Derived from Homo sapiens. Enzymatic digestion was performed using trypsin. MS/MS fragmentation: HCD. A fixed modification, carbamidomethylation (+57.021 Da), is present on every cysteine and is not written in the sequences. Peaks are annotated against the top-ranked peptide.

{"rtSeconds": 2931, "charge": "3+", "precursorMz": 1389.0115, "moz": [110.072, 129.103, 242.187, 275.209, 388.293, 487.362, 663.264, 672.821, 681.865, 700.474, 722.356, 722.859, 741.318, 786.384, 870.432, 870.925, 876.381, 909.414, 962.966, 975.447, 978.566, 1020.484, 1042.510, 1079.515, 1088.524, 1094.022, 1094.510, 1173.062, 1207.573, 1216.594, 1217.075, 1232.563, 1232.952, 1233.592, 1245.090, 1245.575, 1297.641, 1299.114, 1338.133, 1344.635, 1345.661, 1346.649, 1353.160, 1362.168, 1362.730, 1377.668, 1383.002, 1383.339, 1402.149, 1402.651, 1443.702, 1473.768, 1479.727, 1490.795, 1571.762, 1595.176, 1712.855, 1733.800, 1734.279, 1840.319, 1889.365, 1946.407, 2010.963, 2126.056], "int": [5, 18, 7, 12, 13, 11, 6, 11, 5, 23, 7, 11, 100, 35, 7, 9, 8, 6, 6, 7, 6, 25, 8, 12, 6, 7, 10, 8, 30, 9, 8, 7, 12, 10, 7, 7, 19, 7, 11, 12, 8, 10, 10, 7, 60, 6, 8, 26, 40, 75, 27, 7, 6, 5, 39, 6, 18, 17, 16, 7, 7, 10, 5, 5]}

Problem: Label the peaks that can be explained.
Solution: imm H at 110.072 | y1-H2O at 129.103 | LK internal at 242.187 | y2 at 275.209 | y3 at 388.293 | y4 at 487.362 | PGTEYD internal at 663.264 | b13++ at 672.821 | y12++ at 681.865 | y6 at 700.474 | b14++ at 722.356 | b14++ M+1 at 722.859 | b7 at 741.318 | b15++ at 786.384 | b17++ at 870.432 | b9 at 909.414 | b19++ at 962.966 | y8 at 978.566 | b20++ at 1020.484 | b11 at 1079.515 | b21++ at 1094.022 | b23++ at 1173.062 | b12 at 1207.573 | b25++ at 1245.090 | y24++ at 1297.641 | b13 at 1344.635 | y25-NH3++ at 1353.160 | y12 at 1362.730 | p-H2O+++ at 1383.002 | p-NH3+++ at 1383.339 | b27++ at 1402.149 | b27++ M+1 at 1402.651 | b14 at 1443.702 | y13-NH3 at 1473.768 | y27++ at 1479.727 | y13 at 1490.795 | b15 at 1571.762 | y32++ at 1712.855 | b36++ at 1889.365 | y19 at 2126.056

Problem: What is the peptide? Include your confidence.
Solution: (pyro)-QATADRDPAGLQHVQPAGQDFSASGWQPGTEYDNVVLKK
How sure: 0.99

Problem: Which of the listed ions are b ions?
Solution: b7, b9, b11, b12, b13, b14, b15, b17, b19, b20, b21, b23, b25, b27 and b36.